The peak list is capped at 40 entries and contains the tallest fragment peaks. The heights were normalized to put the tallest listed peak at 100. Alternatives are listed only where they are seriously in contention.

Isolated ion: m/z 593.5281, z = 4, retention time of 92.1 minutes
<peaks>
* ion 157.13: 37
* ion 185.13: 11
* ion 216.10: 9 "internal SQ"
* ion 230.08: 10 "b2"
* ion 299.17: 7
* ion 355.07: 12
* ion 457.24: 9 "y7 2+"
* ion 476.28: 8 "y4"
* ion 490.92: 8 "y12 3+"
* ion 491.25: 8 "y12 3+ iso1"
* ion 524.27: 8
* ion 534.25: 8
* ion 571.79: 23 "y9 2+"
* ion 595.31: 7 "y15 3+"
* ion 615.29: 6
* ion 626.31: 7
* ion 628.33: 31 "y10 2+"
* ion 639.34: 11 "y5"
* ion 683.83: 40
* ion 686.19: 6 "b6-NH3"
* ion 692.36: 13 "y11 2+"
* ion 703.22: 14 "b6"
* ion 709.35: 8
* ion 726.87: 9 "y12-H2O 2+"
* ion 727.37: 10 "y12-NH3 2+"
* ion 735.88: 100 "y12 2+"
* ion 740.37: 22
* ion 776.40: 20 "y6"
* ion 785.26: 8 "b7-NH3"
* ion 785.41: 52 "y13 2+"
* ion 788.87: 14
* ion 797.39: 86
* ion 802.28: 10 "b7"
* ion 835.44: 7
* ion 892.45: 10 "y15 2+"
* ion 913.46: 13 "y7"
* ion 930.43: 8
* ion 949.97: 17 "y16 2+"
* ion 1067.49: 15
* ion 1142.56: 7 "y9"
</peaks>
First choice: NDNEDDVVSQLTQHHYSITR - 0.99
PTMs: none | Calculated monoisotopic mass: 2370.0836 Da | Precursor error: -0.1 ppm | Share of listed intensity explained: 58% | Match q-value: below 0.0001 | From protein: Transcriptional regulator (CLOSTASPAR_02638, C0D057) | Precursor neutral mass: 2370.083 Da | Stretches of unproven order: N1-D2, N3-E4, T12-Q13, S17-R20
Apparently also in the isolation window: ALNLDAIHDTVHEMAK, charge 3, m/z 593.30; its peaks: 185.13 b2; 299.17 b3; 615.29 y5; 930.43 y8; 1067.49 y9

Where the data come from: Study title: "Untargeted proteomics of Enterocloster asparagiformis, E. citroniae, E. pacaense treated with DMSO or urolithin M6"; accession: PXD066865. Conditions of this sample: material: cell lysate; treatment: vehicle (DMSO); time: 4 h. Peptides were produced with trypsin as the protease. Data were collected on Orbitrap Fusion.